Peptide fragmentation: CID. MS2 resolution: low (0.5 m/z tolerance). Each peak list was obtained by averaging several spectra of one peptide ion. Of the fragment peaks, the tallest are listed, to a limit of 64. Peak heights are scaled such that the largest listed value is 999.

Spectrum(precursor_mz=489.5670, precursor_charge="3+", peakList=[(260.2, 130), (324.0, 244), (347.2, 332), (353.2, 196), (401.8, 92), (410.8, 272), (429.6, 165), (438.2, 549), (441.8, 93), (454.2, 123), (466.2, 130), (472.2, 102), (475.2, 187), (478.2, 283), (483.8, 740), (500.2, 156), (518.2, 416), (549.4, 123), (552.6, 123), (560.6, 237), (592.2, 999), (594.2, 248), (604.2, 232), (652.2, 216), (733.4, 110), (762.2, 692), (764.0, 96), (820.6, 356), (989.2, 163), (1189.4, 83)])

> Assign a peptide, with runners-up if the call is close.
MDSALEDLNMSLK 99%

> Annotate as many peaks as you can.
{"y2": 260.2, "b6 2+": 324.0, "y3": 347.2, "y6 2+": 353.2, "y7-H2O 2+": 401.8, "y7 2+": 410.8, "b8 2+": 438.2, "y8-H2O 2+": 466.2, "y8 2+": 475.2, "y4": 478.2, "precursor-H2O 3+": 483.8, "b5-H2O": 500.2, "b5": 518.2, "b10 2+": 560.6, "y5": 592.2, "b11 2+": 604.2, "b7": 762.2, "y7": 820.6, "b9": 989.2, "b11-H2O": 1189.4}

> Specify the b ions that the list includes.
b5, b6, b7, b8, b9, b10 and b11.